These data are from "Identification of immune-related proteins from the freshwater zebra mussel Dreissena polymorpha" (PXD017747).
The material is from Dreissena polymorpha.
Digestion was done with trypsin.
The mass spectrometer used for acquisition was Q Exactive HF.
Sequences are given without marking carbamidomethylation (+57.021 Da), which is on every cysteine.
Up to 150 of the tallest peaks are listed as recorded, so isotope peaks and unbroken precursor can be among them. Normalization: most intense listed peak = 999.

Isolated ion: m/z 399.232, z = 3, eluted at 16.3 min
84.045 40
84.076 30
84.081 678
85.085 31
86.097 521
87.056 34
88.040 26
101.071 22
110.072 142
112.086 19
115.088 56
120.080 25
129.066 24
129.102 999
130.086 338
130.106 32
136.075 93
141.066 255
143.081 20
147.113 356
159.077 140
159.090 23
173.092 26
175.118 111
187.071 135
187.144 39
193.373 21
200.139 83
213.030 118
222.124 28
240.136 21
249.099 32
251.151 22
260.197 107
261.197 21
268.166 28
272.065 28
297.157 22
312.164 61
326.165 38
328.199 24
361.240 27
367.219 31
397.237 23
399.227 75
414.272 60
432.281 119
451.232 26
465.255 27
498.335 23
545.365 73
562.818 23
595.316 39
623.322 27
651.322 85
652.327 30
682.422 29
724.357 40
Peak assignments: 147.113 (y1+), 260.197 (y2+), 361.240 (y3+), 432.281 (y4+), 545.365 (y5+), 682.422 (y6+), 562.818 (y10++), 187.071 (b2+), 651.322 (b6+), 326.165 (b6++), 129.102 (y1-H2O+), 130.086 (y1-NH3+), 414.272 (y4-H2O+), 397.237 (y7-NH3++), 159.077 (a2+), 623.322 (a6+), 399.227 (precursor+++), 173.092 (int. AT), 200.139 (int. AK), 251.151 (int. HI), 328.199 (int. AKQ), 465.255 (int. AKQH), 84.045 (immonium Q-NH3), 84.081 (immonium K-NH3), 86.097 (immonium L/I), 88.040 (immonium D), 101.071 (immonium Q), 110.072 (immonium H), 85.085 (immonium K-NH3 13C), 130.106 (y1-H2O+ 13C), 652.327 (b6+ 13C)
Likeliest peptide: ADAKQHIATLK - firm, 99%
Mods: none
Molecular formula: C52H90N16O16
Matched intensity: 77%
Bond coverage: 8 of 10
Taxon: Dreissena polymorpha
Order not shown by the fragments: A3-Q5